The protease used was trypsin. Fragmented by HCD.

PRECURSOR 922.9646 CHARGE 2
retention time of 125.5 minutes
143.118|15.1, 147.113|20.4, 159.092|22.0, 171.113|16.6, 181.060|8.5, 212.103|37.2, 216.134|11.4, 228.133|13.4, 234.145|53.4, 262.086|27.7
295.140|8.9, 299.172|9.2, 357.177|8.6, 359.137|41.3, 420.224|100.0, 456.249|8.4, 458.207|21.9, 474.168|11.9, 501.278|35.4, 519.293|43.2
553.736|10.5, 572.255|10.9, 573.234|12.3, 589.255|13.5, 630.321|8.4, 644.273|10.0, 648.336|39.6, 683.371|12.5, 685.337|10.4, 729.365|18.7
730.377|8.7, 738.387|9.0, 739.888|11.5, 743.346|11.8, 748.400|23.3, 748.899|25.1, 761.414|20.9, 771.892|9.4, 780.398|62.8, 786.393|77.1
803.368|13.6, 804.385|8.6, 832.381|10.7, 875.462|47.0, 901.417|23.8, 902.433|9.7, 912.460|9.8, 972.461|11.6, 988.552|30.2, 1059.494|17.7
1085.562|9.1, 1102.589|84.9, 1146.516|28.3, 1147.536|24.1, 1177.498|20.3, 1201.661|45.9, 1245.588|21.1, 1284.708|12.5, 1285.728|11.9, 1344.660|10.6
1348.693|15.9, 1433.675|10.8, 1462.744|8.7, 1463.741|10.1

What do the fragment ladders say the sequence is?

In neutral form, the 2+ precursor at m/z 922.9646 has a mass of 1843.915 Da.

The y ladder begins at 19.018 (water plus a proton) and is read from the C-terminus:
y1 147.113: +128.095 = K
y2 234.145: +87.032 = S
y3 420.224: +186.079 = W
y4 519.293: +99.069 = V
y5 648.336: +129.043 = E
y6 761.414: +113.078 = L/I
y7 875.462: +114.048 = N
y8 988.552: +113.090 = L/I
y9 1102.589: +114.037 = N
y10 1201.661: +99.072 = V
y11 1348.693: +147.032 = M(+15.99)
y12 1462.744: +114.051 = N
Step from the last y ion to MH+: 382.18 = a stretch that the mass alone does not identify

b series, N-terminal end first, starting from the mass of a proton (1.007):
b2 171.113: +170.106 = a gap that may be A + V, or G + L/I (this step gives no order)
b(n) 644.273: +473.160 = a stretch that the mass alone does not identify
b(n) 743.346: +99.073 = V

Given the precursor mass, the b ion at 171.113 and the y ion at 1462.744 break bonds that are 212.07 apart: a gap that may be D + P (this step gives no order)

That gives {170.106}{212.07}NM[+15.9949]VNLNLEVWSK; these steps do not settle the rest. L stands for leucine or isoleucine, which have the same mass.

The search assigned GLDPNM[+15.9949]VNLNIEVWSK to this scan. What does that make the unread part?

Gap 170.106 -> GL (170.106)
Gap 212.07 -> DP (212.080)
The peptide's calculated mass is 1843.914 Da.

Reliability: almost certain, 99%
Assignments: 420.224 = y3+; 1102.589 = y9+; 780.398 = y13++; 234.145 = y2+; 875.462 = y7+; 1201.661 = y10+; 519.293 = y4+; 359.137 = internal PNM[+15.9949]; 648.336 = y5+; 212.103 = internal PN; 501.278 = y4-H2O+; 988.552 = y8+; 262.086 = internal NM[+15.9949]; 748.899 = y13-CH4SO++ isotope; 748.400 = y13-CH4SO++; 159.092 = W immonium; 458.207 = internal PNM[+15.9949]V; 761.414 = y6+; 147.113 = y1+; 171.113 = b2+; 1348.693 = y11+; 143.118 = a2+; 228.133 = internal NL; 474.168 = internal DPNM[+15.9949]; 743.346 = b7+; 216.134 = y2-H2O+; 685.337 = internal PNM[+15.9949]VNL; 1463.741 = y12+ isotope; 644.273 = b6+; 771.892 = y13-NH3++; 1085.562 = y9-NH3+; 1462.744 = y12+; 357.177 = internal NIE; 630.321 = y5-H2O+; 456.249 = internal NIEV